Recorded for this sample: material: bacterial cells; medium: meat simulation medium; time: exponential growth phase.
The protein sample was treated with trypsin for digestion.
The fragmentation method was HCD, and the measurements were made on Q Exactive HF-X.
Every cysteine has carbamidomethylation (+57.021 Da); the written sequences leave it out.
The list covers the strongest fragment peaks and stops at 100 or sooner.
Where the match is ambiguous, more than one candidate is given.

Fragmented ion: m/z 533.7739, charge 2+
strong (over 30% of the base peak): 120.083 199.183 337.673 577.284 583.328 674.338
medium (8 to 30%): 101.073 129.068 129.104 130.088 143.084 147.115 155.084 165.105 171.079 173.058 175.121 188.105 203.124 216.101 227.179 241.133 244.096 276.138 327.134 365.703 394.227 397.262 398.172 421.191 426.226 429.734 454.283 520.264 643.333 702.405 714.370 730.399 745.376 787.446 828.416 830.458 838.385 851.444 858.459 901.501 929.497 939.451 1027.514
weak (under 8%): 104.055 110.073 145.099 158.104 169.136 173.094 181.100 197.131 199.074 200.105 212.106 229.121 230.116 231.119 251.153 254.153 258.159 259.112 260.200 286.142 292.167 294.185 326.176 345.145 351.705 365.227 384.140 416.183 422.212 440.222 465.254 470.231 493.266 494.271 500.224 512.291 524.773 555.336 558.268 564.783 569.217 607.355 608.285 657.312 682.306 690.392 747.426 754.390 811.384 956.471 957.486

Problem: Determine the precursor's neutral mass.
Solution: The neutral mass is 1065.533 Da, from (m/z − 1.00728) × 2.

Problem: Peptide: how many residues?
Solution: A total of 9 residues.

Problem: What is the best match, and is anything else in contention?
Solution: NTPM[+15.9949]LEAFK (prob. 99%)

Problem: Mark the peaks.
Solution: 104.055 is imm(M); 120.083 is imm(F); 129.104 is y1-H2O; 130.088 is y1-NH3; 147.115 is y1; 188.105 is a2; 199.074 is b2-NH3; 216.101 is b2; 294.185 is y2; 365.227 is y3; 394.227 is y7-CH4SO++; 426.226 is y7++; 494.271 is y4; 524.773 is parent-H2O++; 607.355 is y5; 690.392 is y6-CH4SO; 754.390 is y6; 787.446 is y7-CH4SO; 851.444 is y7

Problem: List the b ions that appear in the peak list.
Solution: b2.

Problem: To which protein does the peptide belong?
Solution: Cell division protein FtsZ (ftsZ, A0A1D2K4K9, Brochothrix thermosphacta), residues 176 to 184.

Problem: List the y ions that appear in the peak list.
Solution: y1, y2, y3, y4, y5, y6 and y7.

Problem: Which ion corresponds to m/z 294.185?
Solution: You are looking at y2 at m/z 294.185, which corresponds to the last 2 residues (FK), charge 1+.